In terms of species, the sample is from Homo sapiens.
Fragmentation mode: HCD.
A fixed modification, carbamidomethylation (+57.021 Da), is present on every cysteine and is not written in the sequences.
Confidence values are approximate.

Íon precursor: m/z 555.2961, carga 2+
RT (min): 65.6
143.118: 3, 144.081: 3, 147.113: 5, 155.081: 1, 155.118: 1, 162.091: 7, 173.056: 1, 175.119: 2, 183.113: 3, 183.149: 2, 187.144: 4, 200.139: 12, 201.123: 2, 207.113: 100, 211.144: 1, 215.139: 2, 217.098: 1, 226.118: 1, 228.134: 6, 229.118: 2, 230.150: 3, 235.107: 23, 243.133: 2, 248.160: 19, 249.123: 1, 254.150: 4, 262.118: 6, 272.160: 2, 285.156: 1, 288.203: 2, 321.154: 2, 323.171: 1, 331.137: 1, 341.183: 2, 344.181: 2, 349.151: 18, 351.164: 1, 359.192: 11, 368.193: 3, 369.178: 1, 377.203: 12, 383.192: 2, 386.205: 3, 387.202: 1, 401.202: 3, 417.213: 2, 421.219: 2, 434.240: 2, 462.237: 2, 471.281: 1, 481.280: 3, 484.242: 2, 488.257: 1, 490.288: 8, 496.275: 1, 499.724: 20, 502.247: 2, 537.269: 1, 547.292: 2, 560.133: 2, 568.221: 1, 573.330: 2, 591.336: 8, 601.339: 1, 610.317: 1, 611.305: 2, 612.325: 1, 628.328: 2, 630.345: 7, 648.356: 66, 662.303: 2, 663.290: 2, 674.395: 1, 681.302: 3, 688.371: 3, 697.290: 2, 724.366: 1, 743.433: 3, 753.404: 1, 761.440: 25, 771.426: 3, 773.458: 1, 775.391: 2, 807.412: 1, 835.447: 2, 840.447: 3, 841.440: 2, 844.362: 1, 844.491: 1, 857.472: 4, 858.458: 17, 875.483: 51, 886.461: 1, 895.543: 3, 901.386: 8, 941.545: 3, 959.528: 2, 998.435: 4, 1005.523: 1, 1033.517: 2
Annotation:
147.113 y1
187.144 int TI-CO
200.139 int NL-CO
207.113 a2
215.139 int TI
217.098 b2-H2O
228.134 int NL
230.150 y2-H2O
235.107 b2
243.133 int IE
248.160 y2
254.150 int LGT-H2O
262.118 int FN
272.160 int LGT
285.156 int NLG
321.154 a3
331.137 b3-H2O
344.181 int TIE
349.151 b3
359.192 y3-H2O
377.203 y3
386.205 int NLGT
401.202 int GTIE
434.240 a4
462.237 b4
490.288 y4
591.336 y5
630.345 y6-H2O
648.356 y6
743.433 y7-H2O
761.440 y7
857.472 y8-H2O
858.458 y8-NH3
875.483 y8
1005.523 y9-NH3
Call: SFNLGTIETK, 0.99
Chemical formula: C49H80N12O17 | Monoisotopic mass: 1108.5764 Da | Precursor error: +1.1 ppm | Precursor neutral mass: 1108.578 Da